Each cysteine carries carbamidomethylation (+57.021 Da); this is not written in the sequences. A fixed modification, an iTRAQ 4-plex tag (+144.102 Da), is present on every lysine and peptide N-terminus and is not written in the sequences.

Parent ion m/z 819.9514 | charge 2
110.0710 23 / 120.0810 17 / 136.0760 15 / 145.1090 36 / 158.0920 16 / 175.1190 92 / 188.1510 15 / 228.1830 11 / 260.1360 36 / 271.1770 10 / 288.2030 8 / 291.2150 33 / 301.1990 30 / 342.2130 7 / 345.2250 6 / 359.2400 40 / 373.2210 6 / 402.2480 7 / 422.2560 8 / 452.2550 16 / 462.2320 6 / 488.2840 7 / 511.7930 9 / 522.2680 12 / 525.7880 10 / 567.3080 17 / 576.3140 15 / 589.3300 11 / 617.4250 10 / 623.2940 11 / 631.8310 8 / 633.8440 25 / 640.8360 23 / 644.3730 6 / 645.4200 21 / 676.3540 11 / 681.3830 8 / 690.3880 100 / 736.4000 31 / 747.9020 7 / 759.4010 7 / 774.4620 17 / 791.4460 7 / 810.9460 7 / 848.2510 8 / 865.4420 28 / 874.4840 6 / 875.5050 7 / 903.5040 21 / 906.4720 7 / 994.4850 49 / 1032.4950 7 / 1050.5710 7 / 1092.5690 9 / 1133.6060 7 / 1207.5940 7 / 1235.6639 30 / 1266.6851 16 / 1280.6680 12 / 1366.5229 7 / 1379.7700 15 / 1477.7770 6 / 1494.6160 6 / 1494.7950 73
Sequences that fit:
#1 DLKEEFTEALR	99%
Modifications: only the fixed ones
Formula: C67[13C]6H119N17[15N]2O23
Theoretical neutral mass: 1637.8868 Da
Intensity explained: 68%
Cleavages seen: 10 of 10
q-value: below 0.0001
Taxon: Mus musculus
Precursor neutral mass: 1637.888 Da
Order taken from the database: none
Marked peaks:
* 690.3880 = y10^2
* 175.1190 = y1
* 994.4850 = y8
* 359.2400 = y3
* 260.1360 = b1
* 145.1090 = intact tag
* 736.4000 = y6
* 865.4420 = y7
* 633.8440 = y9^2
* 640.8360 = b8^2
* 903.5040 = b5
* 645.4200 = b3
* 774.4620 = b4
* 120.0810 = imm F
* 567.3080 = b7-H2O^2
* 452.2550 = b5^2
* 158.0920 = y1-NH3
* 1266.6851 = y9
* 576.3140 = b7^2
* 1379.7700 = y10
* 1280.6680 = b8
* 676.3540 = b9^2
* 589.3300 = y5
* 271.1770 = y2-NH3
* 617.4250 = a3
* 525.7880 = b6^2
* 681.3830 = y10-H2O^2
* 288.2030 = y2
* 631.8310 = b8-H2O^2
* 1133.6060 = b7-H2O
* 342.2130 = y3-NH3
* 1050.5710 = b6
* 402.2480 = int(KE)
* 810.9460 = prec-H2O^2
* 488.2840 = y4
* 875.5050 = a5
* 644.3730 = int(LKEE)
* 373.2210 = b2
* 345.2250 = a2

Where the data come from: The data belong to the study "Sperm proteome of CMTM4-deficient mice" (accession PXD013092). Species sampled: Mus musculus. Experimental condition: material: sperm; itraq mix: Cmtm4 knockout and wild type. Peptides were generated by digestion with trypsin. Mass spectrometer used: Q Exactive.